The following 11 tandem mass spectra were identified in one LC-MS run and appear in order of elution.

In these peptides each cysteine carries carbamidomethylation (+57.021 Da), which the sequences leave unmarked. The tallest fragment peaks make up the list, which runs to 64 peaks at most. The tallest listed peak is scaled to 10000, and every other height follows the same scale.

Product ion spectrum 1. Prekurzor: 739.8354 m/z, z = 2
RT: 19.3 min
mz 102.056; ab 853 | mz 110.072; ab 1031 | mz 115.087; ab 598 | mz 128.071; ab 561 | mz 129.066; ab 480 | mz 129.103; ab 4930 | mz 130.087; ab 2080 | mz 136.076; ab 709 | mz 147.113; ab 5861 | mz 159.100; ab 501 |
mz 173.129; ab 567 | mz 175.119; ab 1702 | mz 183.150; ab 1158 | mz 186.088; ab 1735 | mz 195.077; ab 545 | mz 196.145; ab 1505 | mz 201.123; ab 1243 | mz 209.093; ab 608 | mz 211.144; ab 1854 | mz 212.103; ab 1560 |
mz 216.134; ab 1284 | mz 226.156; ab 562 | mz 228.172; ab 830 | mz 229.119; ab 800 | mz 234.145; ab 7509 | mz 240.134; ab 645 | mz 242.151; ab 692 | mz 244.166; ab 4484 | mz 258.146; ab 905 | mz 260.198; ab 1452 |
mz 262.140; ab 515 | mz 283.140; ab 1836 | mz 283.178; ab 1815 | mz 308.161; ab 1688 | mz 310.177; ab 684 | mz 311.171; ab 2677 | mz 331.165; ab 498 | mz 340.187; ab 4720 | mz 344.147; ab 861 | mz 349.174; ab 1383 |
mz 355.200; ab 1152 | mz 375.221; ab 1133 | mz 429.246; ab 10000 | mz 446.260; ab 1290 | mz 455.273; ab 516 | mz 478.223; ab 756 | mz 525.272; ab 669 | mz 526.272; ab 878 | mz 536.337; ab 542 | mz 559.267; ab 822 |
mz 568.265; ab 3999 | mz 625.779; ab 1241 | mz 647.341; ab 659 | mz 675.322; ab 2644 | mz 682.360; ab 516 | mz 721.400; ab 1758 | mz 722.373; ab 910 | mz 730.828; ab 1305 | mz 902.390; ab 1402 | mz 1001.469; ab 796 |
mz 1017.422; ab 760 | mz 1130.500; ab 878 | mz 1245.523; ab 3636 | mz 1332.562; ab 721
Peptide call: LDDVREGSEEDSK
Match probability: 0.99
Chemical formula: C58H95N17O28
Protein's organism: Caenorhabditis elegans
Order taken from the database: L1-D2, V4-E9
Annotated peaks:
147.113 y1
234.145 y2
349.174 y3
478.223 y4
568.265 y10²⁺
625.779 y11²⁺
229.119 b2
344.147 b3
1001.469 b9
1130.500 b10
1245.523 b11
1332.562 b12
129.103 y1-H2O
130.087 y1-NH3
216.134 y2-H2O
331.165 y3-H2O
559.267 y10-H2O²⁺
201.123 a2
730.828 prec-H2O²⁺
102.056 imm. E

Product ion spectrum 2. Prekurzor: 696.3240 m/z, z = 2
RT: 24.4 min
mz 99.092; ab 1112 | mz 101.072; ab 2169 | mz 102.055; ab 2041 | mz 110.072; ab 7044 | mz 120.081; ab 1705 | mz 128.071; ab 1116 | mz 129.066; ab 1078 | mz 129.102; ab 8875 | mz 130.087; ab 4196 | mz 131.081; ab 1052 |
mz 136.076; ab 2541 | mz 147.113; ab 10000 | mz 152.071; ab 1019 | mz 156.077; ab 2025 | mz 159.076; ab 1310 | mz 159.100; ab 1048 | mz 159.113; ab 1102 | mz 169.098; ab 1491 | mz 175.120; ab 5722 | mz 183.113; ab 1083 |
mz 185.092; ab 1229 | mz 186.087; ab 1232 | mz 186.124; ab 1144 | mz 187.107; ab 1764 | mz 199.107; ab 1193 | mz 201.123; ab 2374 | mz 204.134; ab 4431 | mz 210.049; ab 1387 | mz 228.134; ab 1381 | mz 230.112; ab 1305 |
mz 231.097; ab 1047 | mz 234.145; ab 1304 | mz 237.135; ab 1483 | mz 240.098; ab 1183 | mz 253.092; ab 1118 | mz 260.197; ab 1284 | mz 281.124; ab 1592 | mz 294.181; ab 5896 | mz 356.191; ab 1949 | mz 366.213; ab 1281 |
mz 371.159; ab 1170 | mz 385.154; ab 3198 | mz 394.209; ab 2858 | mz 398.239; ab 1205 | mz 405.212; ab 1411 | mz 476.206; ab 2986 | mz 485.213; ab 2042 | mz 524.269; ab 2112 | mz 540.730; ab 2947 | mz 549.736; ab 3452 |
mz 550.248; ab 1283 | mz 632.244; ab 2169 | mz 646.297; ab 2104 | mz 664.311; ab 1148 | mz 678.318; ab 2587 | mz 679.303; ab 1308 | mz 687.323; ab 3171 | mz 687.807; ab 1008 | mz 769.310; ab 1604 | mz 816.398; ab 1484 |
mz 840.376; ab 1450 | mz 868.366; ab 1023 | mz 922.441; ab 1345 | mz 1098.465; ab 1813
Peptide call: ERCADHVTEFK
Match probability: 0.98
Chemical formula: C58H90N18O20S
Protein's organism: Caenorhabditis elegans
Order taken from the database: E1-D5
Annotated peaks:
147.113 y1
294.181 y2
524.269 y4
632.244 b5
769.310 b6
385.154 b6²⁺
868.366 b7
485.213 b8²⁺
1098.465 b9
549.736 b9²⁺
129.102 y1-H2O
130.087 y1-NH3
405.212 y3-H2O
476.206 b8-H2O²⁺
540.730 b9-H2O²⁺
102.055 a1
840.376 a7
687.323 prec-H2O²⁺
687.807 prec-NH3²⁺
183.113 internal VT-H2O
201.123 internal VT
231.097 internal TE
237.135 internal HV
253.092 internal DH
110.072 imm. H
120.081 imm. F

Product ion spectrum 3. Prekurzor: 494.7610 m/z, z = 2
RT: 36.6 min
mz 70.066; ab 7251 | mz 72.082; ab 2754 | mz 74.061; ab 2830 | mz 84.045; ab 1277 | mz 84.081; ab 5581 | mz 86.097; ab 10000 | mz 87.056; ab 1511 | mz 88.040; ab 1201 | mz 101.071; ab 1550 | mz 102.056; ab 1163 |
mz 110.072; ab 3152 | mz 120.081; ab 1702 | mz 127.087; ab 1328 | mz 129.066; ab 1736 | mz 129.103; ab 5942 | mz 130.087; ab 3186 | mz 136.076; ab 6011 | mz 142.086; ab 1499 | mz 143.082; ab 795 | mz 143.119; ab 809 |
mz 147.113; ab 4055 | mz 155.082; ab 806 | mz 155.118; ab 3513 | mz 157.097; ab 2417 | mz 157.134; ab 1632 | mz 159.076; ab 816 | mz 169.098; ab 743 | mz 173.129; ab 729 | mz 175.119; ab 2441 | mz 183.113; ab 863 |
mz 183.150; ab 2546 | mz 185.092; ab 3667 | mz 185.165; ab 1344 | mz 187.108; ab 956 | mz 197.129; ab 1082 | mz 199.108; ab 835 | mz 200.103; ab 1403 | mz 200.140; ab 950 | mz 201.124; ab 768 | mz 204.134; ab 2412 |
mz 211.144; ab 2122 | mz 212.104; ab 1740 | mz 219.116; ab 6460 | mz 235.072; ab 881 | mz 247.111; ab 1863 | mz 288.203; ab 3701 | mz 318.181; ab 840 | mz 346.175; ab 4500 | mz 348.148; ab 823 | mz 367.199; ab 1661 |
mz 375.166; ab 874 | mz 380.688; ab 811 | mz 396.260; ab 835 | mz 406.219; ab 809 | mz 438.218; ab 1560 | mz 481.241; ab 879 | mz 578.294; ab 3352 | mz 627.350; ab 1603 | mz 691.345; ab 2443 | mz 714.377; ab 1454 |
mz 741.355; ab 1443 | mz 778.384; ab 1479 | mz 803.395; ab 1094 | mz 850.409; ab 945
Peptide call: LPSPTGAAM[Oxidation]K
Match probability: 0.90
Chemical formula: C42H73N11O14S
Protein's organism: Caenorhabditis elegans
Order taken from the database: P4-M9
Annotated peaks:
147.113 y1
691.345 y7
346.175 y7²⁺
778.384 y8
438.218 y9²⁺
211.144 b2
129.103 y1-H2O
130.087 y1-NH3
627.350 y7-CH4SO
714.377 y8-CH4SO
380.688 y8-H2O²⁺
406.219 y9-CH4SO²⁺
183.150 a2
200.103 internal GAA
70.066 imm. P
74.061 imm. T
84.081 imm. K-NH3
86.097 imm. L/I
Apparently also in the isolation window: M[Oxidation]VYPNYGK/2 at m/z 494.23, with y2 204.134, b2 247.111, y3 367.199, y4 481.241, y5 578.294, y6 741.355

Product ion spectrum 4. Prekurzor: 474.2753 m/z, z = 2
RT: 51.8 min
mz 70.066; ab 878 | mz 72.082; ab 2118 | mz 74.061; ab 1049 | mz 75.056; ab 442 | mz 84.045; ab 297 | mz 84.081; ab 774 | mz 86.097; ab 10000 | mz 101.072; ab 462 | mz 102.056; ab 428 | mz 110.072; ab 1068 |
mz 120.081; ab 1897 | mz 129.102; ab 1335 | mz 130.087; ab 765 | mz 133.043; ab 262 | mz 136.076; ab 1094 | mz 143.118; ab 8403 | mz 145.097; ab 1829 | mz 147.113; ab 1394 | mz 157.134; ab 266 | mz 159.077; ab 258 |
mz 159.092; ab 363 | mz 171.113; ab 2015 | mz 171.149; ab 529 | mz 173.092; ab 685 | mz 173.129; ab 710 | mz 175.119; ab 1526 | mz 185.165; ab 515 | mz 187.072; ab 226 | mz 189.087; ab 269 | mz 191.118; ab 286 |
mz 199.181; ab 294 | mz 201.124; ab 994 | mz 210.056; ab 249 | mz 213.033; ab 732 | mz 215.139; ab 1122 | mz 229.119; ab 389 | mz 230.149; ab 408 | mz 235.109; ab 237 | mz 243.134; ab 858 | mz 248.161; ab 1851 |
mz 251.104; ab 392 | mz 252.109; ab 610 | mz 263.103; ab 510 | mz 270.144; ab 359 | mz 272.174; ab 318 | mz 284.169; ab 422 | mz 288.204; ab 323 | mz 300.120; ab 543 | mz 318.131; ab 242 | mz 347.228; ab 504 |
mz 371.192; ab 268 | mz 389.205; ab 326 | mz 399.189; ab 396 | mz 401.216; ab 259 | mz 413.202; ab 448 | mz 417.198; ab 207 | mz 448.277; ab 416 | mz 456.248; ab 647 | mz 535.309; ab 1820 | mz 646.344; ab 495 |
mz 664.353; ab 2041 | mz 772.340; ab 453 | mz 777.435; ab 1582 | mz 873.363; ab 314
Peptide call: GIIESTVTK
Match probability: 0.99
Chemical formula: C41H74N10O15
Protein's organism: Caenorhabditis elegans
Order taken from the database: G1-I2
Annotated peaks:
147.113 y1
248.161 y2
347.228 y3
448.277 y4
535.309 y5
664.353 y6
777.435 y7
171.113 b2
129.102 y1-H2O
130.087 y1-NH3
230.149 y2-H2O
646.344 y6-H2O
143.118 a2
173.129 internal TV-CO
189.087 internal ST
201.124 internal TV
215.139 internal IE-CO
243.134 internal IE
300.120 internal EST-H2O
318.131 internal EST
389.205 internal STVT
417.198 internal ESTV
72.082 imm. V
74.061 imm. T
84.045 imm. E-H2O
84.081 imm. K-NH3
86.097 imm. L/I
102.056 imm. E

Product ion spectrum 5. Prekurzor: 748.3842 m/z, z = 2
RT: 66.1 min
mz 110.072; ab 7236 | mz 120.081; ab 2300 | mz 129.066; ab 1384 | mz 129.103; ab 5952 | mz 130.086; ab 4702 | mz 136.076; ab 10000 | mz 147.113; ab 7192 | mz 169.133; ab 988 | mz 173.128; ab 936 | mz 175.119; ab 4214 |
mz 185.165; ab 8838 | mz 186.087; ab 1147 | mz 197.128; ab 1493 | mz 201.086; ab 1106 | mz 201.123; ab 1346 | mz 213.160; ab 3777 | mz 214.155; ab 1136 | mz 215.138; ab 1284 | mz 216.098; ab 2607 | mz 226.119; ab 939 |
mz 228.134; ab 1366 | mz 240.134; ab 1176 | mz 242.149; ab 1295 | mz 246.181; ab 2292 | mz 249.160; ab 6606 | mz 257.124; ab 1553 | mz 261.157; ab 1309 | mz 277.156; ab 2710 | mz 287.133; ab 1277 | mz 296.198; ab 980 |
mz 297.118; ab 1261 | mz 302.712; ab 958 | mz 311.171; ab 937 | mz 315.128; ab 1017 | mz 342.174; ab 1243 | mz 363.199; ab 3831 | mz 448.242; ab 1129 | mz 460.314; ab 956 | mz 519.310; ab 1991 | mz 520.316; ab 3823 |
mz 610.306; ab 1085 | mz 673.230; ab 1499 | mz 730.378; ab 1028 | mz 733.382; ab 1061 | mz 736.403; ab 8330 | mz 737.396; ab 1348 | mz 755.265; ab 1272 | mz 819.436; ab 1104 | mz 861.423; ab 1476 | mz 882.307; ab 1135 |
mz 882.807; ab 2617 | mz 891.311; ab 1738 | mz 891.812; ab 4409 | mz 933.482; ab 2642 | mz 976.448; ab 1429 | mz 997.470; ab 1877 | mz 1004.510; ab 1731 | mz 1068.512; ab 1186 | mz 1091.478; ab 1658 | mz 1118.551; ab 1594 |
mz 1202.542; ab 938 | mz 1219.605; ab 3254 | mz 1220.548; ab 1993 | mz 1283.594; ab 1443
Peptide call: VITNANM[Oxidation]PYISTR
Match probability: 0.99
Chemical formula: C64H106N18O21S
Protein's organism: Caenorhabditis elegans
Order taken from the database: V1-I2, T3-N4, N6-M7, P8-I10, S11-T12
Annotated peaks:
175.119 y1
363.199 y3
736.403 y6
997.470 y8
1068.512 y9
1283.594 y11
213.160 b2
819.436 y7-CH4SO
933.482 y8-CH4SO
1004.510 y9-CH4SO
1118.551 y10-CH4SO
1219.605 y11-CH4SO
296.198 b3-H2O
185.165 a2
287.133 internal TNA
136.076 imm. Y

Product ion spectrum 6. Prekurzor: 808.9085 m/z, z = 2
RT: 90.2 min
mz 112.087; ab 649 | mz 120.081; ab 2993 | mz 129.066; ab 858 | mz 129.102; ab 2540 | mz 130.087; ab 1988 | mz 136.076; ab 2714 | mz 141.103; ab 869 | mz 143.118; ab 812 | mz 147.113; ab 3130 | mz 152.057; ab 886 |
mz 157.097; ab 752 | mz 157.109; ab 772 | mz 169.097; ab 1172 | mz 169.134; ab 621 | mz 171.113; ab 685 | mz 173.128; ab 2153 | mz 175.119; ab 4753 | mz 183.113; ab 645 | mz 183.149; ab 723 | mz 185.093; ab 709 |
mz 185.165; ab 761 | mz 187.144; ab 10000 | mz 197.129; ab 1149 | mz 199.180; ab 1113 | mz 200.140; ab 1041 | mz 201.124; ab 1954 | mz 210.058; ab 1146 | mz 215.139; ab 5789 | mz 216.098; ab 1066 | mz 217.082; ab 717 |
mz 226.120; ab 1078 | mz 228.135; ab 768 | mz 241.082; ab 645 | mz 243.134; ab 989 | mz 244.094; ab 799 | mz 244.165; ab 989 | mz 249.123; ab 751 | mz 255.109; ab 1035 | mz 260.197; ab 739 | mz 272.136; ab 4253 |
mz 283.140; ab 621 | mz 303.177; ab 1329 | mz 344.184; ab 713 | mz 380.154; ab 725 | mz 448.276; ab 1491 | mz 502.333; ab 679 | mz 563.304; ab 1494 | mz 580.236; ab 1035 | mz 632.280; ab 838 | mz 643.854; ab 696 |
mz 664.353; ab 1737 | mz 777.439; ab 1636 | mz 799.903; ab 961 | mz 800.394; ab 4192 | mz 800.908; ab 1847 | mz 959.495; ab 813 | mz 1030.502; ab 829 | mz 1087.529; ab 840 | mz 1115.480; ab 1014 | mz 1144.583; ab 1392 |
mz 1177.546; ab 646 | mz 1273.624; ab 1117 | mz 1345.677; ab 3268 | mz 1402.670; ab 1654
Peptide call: RDPQSICEELLTR
Match probability: 0.90
Chemical formula: C66H113N21O24S
Protein's organism: Caenorhabditis elegans
Order taken from the database: R1-D2, P3-E9, L10-T12
Annotated peaks:
175.119 y1
502.333 y4
1345.677 y11
272.136 b2
1115.480 b9
157.109 y1-H2O
255.109 b2-NH3
799.903 prec-H2O²⁺
800.394 prec-NH3²⁺
112.087 imm. R-NH3

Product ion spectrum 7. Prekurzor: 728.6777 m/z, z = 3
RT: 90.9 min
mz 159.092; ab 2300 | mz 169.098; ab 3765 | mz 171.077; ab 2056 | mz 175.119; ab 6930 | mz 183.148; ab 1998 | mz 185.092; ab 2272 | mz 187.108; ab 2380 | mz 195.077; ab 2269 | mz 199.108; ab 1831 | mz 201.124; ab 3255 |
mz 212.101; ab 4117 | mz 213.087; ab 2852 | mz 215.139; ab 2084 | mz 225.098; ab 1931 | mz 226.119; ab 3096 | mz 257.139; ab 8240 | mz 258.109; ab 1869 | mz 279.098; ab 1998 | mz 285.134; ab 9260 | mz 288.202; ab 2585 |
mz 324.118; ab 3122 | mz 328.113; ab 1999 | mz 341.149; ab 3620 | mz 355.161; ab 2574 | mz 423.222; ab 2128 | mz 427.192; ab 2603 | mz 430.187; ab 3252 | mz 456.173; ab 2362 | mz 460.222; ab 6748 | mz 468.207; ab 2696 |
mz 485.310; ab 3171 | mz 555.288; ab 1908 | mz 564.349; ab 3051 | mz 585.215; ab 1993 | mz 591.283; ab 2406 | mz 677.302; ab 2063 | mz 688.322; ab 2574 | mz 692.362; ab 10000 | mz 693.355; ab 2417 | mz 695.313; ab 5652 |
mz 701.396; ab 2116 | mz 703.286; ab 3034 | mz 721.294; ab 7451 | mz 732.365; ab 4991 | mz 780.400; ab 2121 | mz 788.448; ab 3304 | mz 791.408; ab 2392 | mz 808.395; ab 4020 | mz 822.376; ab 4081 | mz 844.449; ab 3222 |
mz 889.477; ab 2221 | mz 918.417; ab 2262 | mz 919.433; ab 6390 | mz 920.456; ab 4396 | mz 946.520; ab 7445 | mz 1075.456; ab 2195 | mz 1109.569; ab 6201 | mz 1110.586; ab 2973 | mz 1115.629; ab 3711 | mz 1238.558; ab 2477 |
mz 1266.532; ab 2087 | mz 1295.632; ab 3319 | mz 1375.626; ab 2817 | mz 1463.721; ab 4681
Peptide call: HFYDSAPAGEYGTSHYIIR
Match probability: 0.99
Chemical formula: C100H138N26O30
Protein's organism: Caenorhabditis elegans
Order taken from the database: H1-F2, Y3-A6, P7-A8, G9-E10, Y11-G12, S14-H15, Y16-I17
Annotated peaks:
175.119 y1
288.202 y2
564.349 y4
788.448 y6
889.477 y7
1109.569 y9
555.288 y9²⁺
1295.632 y11
1463.721 y13
732.365 y13²⁺
285.134 b2
721.294 b6
1075.456 b10
430.187 b3-H2O
703.286 b6-H2O
257.139 a2
226.119 internal PAG
258.109 internal AGE
355.161 internal PAGE

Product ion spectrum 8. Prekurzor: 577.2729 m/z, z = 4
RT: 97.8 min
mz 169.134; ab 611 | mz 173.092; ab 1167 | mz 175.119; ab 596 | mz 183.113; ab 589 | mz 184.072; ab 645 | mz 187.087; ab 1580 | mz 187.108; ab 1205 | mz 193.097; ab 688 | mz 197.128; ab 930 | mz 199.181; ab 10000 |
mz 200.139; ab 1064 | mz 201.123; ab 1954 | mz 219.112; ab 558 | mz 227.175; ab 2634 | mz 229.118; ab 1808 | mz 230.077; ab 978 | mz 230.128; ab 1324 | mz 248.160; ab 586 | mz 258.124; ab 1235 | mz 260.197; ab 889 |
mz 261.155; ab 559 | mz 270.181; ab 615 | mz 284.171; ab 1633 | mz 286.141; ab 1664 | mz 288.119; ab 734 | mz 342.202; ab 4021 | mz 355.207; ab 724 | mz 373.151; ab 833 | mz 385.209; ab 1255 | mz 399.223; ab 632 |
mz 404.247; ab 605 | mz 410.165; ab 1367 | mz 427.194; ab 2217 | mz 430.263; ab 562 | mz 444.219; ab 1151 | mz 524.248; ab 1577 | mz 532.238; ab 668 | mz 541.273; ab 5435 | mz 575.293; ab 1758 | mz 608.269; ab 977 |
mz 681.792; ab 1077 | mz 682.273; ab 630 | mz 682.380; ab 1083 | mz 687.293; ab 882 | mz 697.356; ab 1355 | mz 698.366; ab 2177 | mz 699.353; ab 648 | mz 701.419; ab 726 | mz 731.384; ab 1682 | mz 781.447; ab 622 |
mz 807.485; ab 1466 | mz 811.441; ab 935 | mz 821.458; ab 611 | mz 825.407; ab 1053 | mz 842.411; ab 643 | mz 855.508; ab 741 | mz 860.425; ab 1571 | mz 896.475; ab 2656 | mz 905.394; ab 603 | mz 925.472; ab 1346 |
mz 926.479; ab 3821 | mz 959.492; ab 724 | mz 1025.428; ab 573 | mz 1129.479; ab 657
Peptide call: NDNVPHM[Oxidation]YAAFAVEGVGYAHK
Match probability: 0.90
Chemical formula: C103H148N28O31S
Protein's organism: Caenorhabditis elegans
Order taken from the database: N1-D2, N3-A10, F11-A12, G15-V16, G17-Y18, H20-K21
Annotated peaks:
284.171 y2
355.207 y3
575.293 y5
731.384 y7
860.425 y8
959.492 y9
230.077 b2
1129.479 b10
842.411 y8-H2O

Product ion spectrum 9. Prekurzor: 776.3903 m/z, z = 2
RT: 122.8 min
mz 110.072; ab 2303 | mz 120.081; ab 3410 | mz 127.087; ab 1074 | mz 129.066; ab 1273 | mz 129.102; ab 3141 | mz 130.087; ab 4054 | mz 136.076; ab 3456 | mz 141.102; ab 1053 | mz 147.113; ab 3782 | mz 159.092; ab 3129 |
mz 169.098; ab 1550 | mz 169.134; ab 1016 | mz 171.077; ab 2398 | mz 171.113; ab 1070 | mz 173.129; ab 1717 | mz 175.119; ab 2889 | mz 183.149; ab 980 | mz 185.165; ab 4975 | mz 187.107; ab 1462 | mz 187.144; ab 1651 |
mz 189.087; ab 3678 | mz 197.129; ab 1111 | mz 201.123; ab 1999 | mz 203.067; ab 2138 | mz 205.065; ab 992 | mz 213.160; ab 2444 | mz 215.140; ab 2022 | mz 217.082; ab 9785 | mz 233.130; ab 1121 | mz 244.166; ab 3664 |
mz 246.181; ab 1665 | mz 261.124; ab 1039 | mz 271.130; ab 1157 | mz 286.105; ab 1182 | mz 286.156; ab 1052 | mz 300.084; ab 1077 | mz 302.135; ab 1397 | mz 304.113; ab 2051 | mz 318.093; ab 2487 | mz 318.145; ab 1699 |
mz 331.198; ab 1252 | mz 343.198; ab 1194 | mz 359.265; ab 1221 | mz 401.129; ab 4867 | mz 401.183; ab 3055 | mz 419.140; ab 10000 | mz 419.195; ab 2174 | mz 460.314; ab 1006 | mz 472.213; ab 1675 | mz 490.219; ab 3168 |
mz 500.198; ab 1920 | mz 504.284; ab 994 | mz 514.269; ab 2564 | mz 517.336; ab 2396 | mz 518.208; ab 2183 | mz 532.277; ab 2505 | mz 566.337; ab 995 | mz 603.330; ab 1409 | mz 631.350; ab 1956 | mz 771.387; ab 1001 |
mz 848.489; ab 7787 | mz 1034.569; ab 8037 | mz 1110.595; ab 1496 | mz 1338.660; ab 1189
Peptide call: TDSDVWAPYGTIVK
Match probability: 0.99
Chemical formula: C71H106N16O23
Protein's organism: Caenorhabditis elegans
Order taken from the database: T1-D2, A7-Y9
Annotated peaks:
147.113 y1
246.181 y2
359.265 y3
460.314 y4
517.336 y5
848.489 y8
1034.569 y9
217.082 b2
304.113 b3
419.140 b4
518.208 b5
129.102 y1-H2O
130.087 y1-NH3
286.105 b3-H2O
401.129 b4-H2O
500.198 b5-H2O
189.087 a2
490.219 a5
141.102 internal AP-CO
169.098 internal AP
185.165 internal IV-CO
187.144 internal TI-CO
197.129 internal TI-H2O
203.067 internal DS
213.160 internal IV
215.140 internal TI
233.130 internal PY-CO
261.124 internal PY
286.156 internal VW
300.084 internal DSD-H2O
302.135 internal SDV
318.093 internal DSD
318.145 internal PYG
401.183 internal DVW
419.195 internal PYGT
532.277 internal PYGTI
631.350 internal PYGTIV
136.076 imm. Y
159.092 imm. W

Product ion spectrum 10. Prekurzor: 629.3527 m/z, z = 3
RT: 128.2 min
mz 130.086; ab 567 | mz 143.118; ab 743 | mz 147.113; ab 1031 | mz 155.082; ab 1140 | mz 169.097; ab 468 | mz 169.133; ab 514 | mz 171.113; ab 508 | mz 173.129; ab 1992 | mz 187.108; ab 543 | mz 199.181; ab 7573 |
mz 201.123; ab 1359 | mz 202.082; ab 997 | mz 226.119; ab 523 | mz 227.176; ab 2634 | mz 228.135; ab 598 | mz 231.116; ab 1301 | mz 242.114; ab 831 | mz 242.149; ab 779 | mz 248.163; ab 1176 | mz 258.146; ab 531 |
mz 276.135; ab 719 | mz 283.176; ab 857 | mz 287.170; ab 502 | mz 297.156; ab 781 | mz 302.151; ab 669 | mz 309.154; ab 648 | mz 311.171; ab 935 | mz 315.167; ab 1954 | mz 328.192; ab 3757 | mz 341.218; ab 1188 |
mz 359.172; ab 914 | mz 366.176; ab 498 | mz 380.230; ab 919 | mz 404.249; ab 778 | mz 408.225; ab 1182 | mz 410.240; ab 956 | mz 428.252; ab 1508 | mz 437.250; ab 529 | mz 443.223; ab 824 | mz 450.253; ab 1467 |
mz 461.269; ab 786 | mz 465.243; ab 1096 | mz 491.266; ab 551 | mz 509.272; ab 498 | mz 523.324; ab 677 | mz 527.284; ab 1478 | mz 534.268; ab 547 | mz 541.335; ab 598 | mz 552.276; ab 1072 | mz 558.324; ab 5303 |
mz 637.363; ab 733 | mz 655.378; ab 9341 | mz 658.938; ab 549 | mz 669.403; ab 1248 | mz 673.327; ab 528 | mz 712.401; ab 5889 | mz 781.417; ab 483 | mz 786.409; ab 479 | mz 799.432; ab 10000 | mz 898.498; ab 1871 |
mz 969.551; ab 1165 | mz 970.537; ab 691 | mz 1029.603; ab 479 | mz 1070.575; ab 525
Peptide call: LINSLQFTAVSGPPGGVTK
Match probability: 0.99
Chemical formula: C85H140N22O26
Protein's organism: Caenorhabditis elegans
Order taken from the database: G16-V17
Annotated peaks:
147.113 y1
248.163 y2
404.249 y4
461.269 y5
558.324 y6
655.378 y7
328.192 y7²⁺
712.401 y8
799.432 y9
898.498 y10
969.551 y11
1070.575 y12
227.176 b2
341.218 b3
428.252 b4
541.335 b5
669.403 b6
130.086 y1-NH3
637.363 y7-H2O
781.417 y9-H2O
527.284 y12-NH3²⁺
410.240 b4-H2O
523.324 b5-H2O
970.537 b9-H2O
199.181 a2
143.118 internal AV-CO
155.082 internal GP
169.097 internal VS-H2O
171.113 internal AV
173.129 internal SL-CO
187.108 internal VS
201.123 internal SL
202.082 internal NS
228.135 internal IN
242.114 internal SGP
242.149 internal LQ
258.146 internal AVS
276.135 internal QF
297.156 internal INS-H2O
309.154 internal GPPG
311.171 internal PGGV
315.167 internal INS
408.225 internal PPGGV
443.223 internal NSLQ
509.272 internal PPGGVT

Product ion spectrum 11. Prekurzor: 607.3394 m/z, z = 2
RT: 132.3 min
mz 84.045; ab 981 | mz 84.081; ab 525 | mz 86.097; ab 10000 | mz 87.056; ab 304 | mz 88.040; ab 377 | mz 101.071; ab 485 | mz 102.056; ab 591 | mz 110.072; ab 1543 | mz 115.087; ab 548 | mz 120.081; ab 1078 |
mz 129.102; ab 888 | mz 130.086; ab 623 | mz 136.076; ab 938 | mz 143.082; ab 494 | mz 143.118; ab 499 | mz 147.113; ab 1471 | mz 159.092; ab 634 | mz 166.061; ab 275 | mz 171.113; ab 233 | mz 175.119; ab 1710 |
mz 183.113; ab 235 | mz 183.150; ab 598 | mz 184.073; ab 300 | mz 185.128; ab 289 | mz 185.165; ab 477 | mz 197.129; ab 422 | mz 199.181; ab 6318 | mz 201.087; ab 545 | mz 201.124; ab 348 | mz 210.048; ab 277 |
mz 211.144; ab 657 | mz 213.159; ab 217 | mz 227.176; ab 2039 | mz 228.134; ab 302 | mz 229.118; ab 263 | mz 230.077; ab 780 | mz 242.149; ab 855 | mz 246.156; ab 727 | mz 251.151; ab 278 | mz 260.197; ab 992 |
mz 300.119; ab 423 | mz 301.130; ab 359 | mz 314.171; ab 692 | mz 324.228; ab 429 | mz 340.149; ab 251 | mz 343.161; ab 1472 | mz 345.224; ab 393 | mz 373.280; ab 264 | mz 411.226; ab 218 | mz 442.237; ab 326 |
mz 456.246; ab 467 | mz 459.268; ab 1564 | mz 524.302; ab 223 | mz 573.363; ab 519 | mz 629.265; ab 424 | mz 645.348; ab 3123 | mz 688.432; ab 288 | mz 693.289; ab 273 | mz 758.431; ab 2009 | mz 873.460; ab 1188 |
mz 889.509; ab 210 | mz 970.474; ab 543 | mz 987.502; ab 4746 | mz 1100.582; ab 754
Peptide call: LLNDLWNVAR
Match probability: 0.99
Chemical formula: C55H88N16O15
Protein's organism: Caenorhabditis elegans
Order taken from the database: none
Annotated peaks:
175.119 y1
246.156 y2
345.224 y3
459.268 y4
645.348 y5
758.431 y6
873.460 y7
987.502 y8
1100.582 y9
227.176 b2
456.246 b4
442.237 y4-NH3
970.474 y8-NH3
199.181 a2
143.118 internal VA-CO
171.113 internal VA
201.124 internal DL-CO
228.134 internal LN
229.118 internal DL
230.077 internal ND
301.130 internal WN
343.161 internal LND
86.097 imm. L/I
87.056 imm. N
88.040 imm. D
159.092 imm. W

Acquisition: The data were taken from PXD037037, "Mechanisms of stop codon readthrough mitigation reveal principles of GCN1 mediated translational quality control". The study's record names Caenorhabditis elegans and Homo sapiens. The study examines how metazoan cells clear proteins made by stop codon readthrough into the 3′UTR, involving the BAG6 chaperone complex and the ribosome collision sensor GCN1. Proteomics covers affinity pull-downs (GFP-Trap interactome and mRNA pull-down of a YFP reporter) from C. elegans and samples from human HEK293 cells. The digest was prepared with trypsin. MS2 spectra: HCD, acquired on Q Exactive HF.